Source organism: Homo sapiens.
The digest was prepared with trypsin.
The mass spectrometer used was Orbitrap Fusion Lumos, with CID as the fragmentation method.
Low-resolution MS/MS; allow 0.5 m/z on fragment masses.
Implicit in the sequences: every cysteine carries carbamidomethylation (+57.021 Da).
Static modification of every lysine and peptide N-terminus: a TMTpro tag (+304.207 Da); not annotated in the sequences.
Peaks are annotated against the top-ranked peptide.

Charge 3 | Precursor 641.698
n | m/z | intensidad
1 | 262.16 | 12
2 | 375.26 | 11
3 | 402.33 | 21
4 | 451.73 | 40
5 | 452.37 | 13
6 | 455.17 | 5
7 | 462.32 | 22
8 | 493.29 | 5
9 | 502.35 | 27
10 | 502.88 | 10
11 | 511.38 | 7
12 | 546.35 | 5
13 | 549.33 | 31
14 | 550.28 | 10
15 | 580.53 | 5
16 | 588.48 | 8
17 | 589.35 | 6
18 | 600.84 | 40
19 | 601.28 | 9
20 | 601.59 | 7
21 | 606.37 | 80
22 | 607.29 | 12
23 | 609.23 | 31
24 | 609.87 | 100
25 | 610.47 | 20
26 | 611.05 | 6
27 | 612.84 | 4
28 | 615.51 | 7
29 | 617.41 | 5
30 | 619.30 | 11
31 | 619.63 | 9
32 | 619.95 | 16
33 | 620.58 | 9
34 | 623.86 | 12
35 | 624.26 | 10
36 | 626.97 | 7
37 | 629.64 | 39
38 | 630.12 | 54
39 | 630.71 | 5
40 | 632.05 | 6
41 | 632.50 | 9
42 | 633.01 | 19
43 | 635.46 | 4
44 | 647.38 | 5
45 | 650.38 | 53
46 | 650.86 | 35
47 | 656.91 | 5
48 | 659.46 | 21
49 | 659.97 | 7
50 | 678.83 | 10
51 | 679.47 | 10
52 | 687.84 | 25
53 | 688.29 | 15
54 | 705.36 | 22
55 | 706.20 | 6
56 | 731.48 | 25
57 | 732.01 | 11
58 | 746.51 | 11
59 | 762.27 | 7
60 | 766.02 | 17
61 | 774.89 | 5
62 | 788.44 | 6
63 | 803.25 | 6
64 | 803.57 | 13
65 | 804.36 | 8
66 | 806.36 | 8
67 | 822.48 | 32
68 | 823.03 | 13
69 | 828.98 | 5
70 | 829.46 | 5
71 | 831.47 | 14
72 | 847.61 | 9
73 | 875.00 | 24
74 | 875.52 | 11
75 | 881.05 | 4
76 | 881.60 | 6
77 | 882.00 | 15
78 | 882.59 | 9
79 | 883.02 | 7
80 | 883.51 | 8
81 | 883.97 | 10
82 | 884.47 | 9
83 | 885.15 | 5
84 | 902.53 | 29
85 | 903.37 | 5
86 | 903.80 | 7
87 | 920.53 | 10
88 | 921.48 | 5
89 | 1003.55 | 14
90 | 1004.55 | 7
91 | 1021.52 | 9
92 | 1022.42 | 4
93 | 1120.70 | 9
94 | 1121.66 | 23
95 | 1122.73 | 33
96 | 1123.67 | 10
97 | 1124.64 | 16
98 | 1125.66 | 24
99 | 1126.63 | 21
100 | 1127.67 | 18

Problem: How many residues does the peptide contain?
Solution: A total of 17 residues.

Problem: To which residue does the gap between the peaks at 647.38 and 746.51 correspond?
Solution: Delta = 99.13; match: valine (V) (residue mass 99.07).

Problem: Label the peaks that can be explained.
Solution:
262.16	y2
375.26	y3
462.32	y4
549.33	y5
606.37	y6
705.36	y7
920.53	y9
1021.52	y10
511.38	y10++
1120.70	y11
546.35	b3
647.38	b4
746.51	b5
803.57	b6
609.87	b10++
659.46	b11++
687.84	b12++
731.48	b13++
831.47	b15++
875.00	b16++
788.44	y8-H2O
493.29	b8-H2O++
600.84	b10-H2O++
650.38	b11-H2O++
766.02	b14-H2O++
822.48	b15-H2O++
451.73	y9-H2O++ or b7++
502.35	b8++ or y10-H2O++
902.53	b7 or y9-H2O
1003.55	b8 or y10-H2O
550.28	y5 isotope
607.29	y6 isotope
706.20	y7 isotope
921.48	y9 isotope
1022.42	y10 isotope

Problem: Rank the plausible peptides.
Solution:
- GALTVGVTNTVGSSISR, firm, 99%

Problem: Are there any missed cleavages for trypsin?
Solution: None.